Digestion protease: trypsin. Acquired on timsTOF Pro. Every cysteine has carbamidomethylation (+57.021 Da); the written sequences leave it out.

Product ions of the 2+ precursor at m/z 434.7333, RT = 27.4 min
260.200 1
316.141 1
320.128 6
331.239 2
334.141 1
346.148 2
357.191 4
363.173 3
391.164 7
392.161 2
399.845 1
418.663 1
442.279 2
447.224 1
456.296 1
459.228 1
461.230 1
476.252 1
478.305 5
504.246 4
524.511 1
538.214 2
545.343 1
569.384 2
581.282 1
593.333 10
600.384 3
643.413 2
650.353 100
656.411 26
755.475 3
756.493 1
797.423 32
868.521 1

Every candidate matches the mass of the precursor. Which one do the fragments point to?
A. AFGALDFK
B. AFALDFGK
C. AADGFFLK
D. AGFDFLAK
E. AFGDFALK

The answer is AFGDFALK, option E. Matched b and y ions stand at 3 for A, 2 for B, 2 for C, 5 for D and 7 for E.

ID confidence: confident, 99%
Peak annotations: y2 = 260.20; int FGD = 320.13; y3 = 331.24; int DFA = 334.14; b4 = 391.16; int DFAL = 447.22; y4 = 478.31; y5 = 593.33; y6 = 650.35; y7 = 797.42